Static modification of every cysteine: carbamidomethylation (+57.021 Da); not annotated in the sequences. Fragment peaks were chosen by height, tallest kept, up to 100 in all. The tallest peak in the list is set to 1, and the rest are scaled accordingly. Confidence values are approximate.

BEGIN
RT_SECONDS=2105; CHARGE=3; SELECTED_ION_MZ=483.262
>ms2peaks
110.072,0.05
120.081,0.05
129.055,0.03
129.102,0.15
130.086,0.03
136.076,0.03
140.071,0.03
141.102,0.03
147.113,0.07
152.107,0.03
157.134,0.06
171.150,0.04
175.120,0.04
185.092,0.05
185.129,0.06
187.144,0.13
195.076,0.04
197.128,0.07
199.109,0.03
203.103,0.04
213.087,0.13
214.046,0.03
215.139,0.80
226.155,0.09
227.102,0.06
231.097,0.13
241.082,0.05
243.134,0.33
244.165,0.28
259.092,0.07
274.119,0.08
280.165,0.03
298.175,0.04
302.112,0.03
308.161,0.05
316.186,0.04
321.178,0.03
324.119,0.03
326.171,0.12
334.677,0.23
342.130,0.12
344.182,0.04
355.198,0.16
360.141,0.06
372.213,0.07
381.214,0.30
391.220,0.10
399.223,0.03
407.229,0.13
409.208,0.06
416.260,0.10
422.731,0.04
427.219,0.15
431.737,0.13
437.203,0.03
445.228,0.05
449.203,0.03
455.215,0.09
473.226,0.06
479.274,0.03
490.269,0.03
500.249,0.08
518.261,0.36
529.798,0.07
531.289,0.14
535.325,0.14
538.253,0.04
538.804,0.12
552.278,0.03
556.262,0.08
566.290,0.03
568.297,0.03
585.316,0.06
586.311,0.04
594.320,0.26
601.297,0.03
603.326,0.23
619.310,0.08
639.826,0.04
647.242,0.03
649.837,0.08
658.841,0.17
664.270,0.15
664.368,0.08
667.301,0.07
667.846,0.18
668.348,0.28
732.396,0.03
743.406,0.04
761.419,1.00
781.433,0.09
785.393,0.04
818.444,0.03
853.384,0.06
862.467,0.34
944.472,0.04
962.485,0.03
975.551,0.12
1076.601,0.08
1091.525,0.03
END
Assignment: LEETLTPEKYPK
Confidence in the match: 99%
Other possibilities: none
Mods: none
Molecular formula: C66H106N14O22
Bond coverage: 11 of 11
Species: Homo sapiens
Order taken from the database: none
Matched peaks:
- 761.419: y(6)
- 215.139: a(2)
- 518.261: internal PEKY
- 862.467: y(7)
- 243.134: b(2)
- 381.214: y(6)^2+
- 668.348: y(11)^2+ iso1
- 244.165: y(2)
- 594.320: y(10)-H2O^2+
- 603.326: y(10)^2+
- 667.846: y(11)^2+
- 658.841: y(11)-H2O^2+
- 355.198: internal PEK
- 129.102: y(1)-H2O
- 535.325: y(4)
- 213.087: internal ET-H2O
- 231.097: internal ET
- 431.737: y(7)^2+
- 407.229: y(3)
- 975.551: y(8)
- 342.130: internal EET-H2O
- 538.804: y(9)^2+
- 455.215: b(4)-H2O
- 226.155: y(2)-H2O
- 664.368: y(5)
- 1076.601: y(9)
- 147.113: y(1)
- 259.092: internal EE
- 529.798: y(9)-H2O^2+
- 473.226: b(4)
- 360.141: internal EET
- 227.102: internal PE
- 445.228: a(4)
- 241.082: internal EE-H2O
- 344.182: a(3)
- 316.186: internal TLT
- 422.731: y(7)-H2O^2+
- 298.175: internal TLT-H2O
- 586.311: b(5)
- 203.103: internal ET-CO
- 743.406: y(6)-H2O
- 199.109: internal TP
- 130.086: y(1)-NH3
- 479.274: y(8)-H2O^2+
- 136.076: Imm-Y
- 568.297: b(5)-H2O

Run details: Organism of origin: Homo sapiens. Ion dissociation was performed by HCD.